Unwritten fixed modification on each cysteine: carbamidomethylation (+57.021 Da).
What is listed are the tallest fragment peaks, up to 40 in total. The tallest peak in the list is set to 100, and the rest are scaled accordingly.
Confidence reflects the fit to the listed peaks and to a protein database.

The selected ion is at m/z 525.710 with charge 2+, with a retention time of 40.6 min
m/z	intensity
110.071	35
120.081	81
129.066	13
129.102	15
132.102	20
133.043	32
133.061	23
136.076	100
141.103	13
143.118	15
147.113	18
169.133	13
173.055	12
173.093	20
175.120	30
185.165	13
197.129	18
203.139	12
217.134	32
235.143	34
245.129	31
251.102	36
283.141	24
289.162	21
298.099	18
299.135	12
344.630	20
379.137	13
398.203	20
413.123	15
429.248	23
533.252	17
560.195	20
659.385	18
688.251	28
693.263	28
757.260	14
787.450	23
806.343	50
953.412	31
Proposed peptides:
* CHDFQCAL: very high, 99%
Mods: only the fixed ones | Elemental formula: C43H63N13O14S2 | Protein match: Ester hydrolase C11orf54 (C11orf54, Q9H0W9) | Termini: one end was not made by the enzyme | Residues whose order the peaks leave open: C1-H2
Peak annotations:
132.102,y1
203.139,y2
298.099,b2
413.123,b3
560.195,b4
688.251,b5
344.630,b5++
133.043,a1
110.071,imm(H)
120.081,imm(F)

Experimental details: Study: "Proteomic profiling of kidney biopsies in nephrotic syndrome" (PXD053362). The sample originates from Homo sapiens. Experimental condition: material: laser-microdissected kidney biopsy tissue (FFPE); clinical group: idiopathic nephrotic syndrome. The protease used was trypsin. The measurements used Orbitrap Exploris 480 as the mass spectrometer and HCD for fragmentation.